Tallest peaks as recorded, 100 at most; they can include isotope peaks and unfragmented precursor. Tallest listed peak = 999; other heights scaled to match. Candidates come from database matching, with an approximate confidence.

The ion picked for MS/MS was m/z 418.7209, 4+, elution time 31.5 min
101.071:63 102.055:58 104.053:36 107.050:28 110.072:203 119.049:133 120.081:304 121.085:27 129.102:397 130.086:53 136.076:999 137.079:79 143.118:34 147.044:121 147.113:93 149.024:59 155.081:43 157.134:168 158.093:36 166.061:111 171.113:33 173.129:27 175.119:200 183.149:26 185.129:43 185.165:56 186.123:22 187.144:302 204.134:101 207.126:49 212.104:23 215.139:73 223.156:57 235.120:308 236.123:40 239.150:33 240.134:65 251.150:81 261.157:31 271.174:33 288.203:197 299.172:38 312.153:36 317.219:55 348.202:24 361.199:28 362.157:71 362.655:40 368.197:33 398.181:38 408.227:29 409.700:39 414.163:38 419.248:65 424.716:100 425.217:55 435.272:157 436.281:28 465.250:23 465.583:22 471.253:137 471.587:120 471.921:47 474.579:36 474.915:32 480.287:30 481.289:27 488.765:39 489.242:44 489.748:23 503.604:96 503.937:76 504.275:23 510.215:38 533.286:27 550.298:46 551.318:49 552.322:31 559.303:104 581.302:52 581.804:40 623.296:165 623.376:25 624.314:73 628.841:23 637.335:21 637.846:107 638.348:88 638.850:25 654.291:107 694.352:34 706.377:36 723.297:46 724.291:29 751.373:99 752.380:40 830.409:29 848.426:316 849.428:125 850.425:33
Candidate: YPHLGQKPGGSDFLR (99%)
Modified residues: none
Elemental formula: C76H114N22O21
Precursor mass error: +1.0 ppm
Matched intensity: 59%
Backbone bonds with an ion: 13 of 14
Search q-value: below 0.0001
Observed mass: 1670.854 Da
Ions assigned:
Q immonium	101.071
H immonium	110.072
F immonium	120.081
F immonium 13C	121.085
Y immonium	136.076
Y immonium 13C	137.079
LG-CO internal	143.118
PG internal	155.081
y1-NH3	158.093
LG internal	171.113
y1	175.119
PH-CO internal	207.126
PGG internal	212.104
HL-CO internal	223.156
PH internal	235.120
PH internal 13C	236.123
HL internal	251.150
y2-NH3	271.174
y2	288.203
LGQ internal	299.172
PHL internal	348.202
b3	398.181
PGGSD internal	414.163
y8(2+)	424.716
y8(2+) 13C	425.217
y3	435.272
y13(3+)	471.253
y13(3+) 13C	471.587
y13(3+) 13C2	471.921
y9(2+)	488.765
y14(3+)	503.604
y14(3+) 13C	503.937
y14(3+) 13C2	504.275
PHLGQ internal	533.286
y4	550.298
y11(2+)	581.302
y11(2+) 13C	581.804
y12-H2O(2+)	628.841
y5	637.335
y12(2+)	637.846
y12(2+) 13C	638.348
y12(2+) 13C2	638.850
y6	694.352
y13(2+)	706.377
y7	751.373
y7 13C	752.380
y8-H2O	830.409
y8	848.426
y8 13C	849.428
y8 13C2	850.425

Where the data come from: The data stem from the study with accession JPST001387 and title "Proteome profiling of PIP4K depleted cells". Taxon: Homo sapiens. Sample details: strain: U2OS; material: cells. Digestion of the proteins employed trypsin. Spectrometer: Q Exactive.